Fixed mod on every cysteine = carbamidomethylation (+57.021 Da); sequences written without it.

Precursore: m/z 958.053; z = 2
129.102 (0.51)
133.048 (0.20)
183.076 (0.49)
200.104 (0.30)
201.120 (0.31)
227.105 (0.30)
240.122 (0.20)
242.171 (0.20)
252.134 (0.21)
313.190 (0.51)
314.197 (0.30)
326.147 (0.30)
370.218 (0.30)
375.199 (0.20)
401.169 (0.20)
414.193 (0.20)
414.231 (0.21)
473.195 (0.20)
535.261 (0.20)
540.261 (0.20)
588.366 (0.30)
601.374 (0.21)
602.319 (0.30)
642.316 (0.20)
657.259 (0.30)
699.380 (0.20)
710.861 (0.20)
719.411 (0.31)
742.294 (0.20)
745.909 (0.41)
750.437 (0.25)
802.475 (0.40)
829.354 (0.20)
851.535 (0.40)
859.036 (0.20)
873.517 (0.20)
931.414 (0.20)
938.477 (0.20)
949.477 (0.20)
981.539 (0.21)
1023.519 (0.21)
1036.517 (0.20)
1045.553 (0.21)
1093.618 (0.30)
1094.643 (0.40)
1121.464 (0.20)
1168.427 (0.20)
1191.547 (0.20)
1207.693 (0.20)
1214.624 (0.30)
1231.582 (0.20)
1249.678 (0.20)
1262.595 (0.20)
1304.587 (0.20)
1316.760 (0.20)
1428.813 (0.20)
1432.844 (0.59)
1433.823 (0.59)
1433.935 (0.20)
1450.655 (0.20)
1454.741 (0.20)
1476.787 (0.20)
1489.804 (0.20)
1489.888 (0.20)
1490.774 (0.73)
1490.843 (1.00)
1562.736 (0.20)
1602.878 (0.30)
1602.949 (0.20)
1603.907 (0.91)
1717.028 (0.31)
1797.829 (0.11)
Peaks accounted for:
y3 +AER: 375.199
y5 +LL: 601.374
y9: 1093.618
y12 +PEI: 1432.844
y14 +IG: 1602.949
b2 +AQ: 200.104
b3 +I: 313.190
b2-NH3: 183.076
Assignment: AQIIGPEILEHLLLAER (strong)
PTMs: none; Calculated mass: 1914.0938 Da; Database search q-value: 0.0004; Neutral mass: 1914.091 Da; Order not fixed by the main ion series: A1-Q2, I4-G5, P6-I8, L9-L12, A15-R17

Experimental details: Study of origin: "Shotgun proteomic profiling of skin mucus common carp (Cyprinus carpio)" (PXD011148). The material is from Cyprinus carpio. Sample conditions: material: skin mucus; treatment: Ichthyophthirius multifiliis exposure by cohabitation; time: 9 days post-exposure; group: exposed 9 days. Digested with trypsin. Which instrument? TripleTOF 5600.